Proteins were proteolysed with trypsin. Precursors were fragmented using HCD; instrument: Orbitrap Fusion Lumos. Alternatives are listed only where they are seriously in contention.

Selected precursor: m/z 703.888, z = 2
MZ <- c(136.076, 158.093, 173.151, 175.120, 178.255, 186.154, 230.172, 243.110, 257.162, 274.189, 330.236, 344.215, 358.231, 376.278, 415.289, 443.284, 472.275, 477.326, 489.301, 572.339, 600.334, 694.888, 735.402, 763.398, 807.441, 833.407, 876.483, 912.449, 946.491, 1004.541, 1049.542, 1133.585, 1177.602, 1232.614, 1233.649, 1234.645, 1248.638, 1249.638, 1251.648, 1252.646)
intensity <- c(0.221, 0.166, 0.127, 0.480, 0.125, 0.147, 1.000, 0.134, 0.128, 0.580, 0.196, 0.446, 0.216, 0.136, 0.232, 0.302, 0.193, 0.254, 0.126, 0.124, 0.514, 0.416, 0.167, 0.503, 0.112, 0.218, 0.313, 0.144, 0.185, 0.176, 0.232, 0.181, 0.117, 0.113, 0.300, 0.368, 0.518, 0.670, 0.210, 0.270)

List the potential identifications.
* [TMT6plex]-QNQYLQEVR, probability 99%

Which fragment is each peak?
136.076 is imm(Y); 158.093 is y1-NH3+; 175.120 is y1+; 230.172 is cleaved tag; 243.110 is int(NQ); 257.162 is y2-NH3+; 274.189 is y2+; 330.236 is a1+; 358.231 is b1+; 472.275 is b2+; 572.339 is a3+; 600.334 is b3+; 694.888 is precursor-H2O++; 735.402 is a4+; 763.398 is b4+; 807.441 is y6+; 876.483 is b5+; 1004.541 is b6+; 1049.542 is y8+; 1133.585 is b7+